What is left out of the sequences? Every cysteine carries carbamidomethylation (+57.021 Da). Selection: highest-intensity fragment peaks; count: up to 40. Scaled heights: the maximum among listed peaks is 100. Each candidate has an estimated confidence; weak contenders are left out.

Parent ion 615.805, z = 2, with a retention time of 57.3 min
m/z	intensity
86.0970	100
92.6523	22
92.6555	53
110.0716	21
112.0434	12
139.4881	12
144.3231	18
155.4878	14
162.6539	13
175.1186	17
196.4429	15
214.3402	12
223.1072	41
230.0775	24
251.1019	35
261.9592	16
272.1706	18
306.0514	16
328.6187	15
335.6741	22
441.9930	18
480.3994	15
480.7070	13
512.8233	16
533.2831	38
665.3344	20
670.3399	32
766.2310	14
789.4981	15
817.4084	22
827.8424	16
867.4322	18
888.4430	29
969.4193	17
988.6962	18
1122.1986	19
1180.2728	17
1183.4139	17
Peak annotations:
y1 +R: 175.1186
y2 +P: 272.1706
y4 +FN: 533.2831
y5 +H: 670.3399
y5++: 335.6741
y6 +F: 817.4084
y7 +A: 888.4430
b3 +GGD: 230.0775
L/I immonium: 86.0970
H immonium: 110.0716
Proposed sequence: GGDIAFHFNPR (confidence 99%)
Molecular formula: C56H79N17O15
Theoretical neutral mass: 1229.5942 Da
Explained intensity: 38%
Protein match: Galectin (LOC115597270, A0A671TPY3)
Organism: Sparus aurata
Neutral mass: 1229.595 Da
Order not shown by the fragments: G1-D3, F8-N9

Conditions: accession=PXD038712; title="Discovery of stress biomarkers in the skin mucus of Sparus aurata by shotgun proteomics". Source organism: Sparus aurata. The digestion used trypsin. Instrument = Q Exactive.